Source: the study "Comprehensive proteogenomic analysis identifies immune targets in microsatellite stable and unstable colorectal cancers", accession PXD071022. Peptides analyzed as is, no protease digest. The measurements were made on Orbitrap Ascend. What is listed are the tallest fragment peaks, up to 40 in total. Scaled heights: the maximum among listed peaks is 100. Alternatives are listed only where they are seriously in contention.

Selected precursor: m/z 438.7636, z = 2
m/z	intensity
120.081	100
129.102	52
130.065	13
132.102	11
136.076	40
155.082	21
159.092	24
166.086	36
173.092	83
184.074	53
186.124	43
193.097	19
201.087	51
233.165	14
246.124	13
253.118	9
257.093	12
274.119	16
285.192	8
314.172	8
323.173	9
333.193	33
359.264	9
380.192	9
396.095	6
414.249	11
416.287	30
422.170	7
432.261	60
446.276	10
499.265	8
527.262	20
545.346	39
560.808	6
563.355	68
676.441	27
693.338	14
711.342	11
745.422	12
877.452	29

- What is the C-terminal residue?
  Leucine or isoleucine, i.e. L/I.

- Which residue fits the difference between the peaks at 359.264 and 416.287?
  The spacing of 57.023 matches glycine (G), whose residue mass is 57.021.

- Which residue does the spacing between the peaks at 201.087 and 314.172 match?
  The difference is 113.085, which corresponds to leucine or isoleucine (L/I), residue mass 113.084.

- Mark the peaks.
  imm(F) (120.081); y1 (132.102); a2 (173.092); b2 (201.087); internal GKV (285.192); b3 (314.172); internal FGK (333.193); y3 (359.264); y4 (416.287); internal FGKV (432.261); internal IFGK (446.276); y5 (563.355); y6 (676.441); b7 (745.422)

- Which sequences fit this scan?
  1. AEIFGKVL (0.99)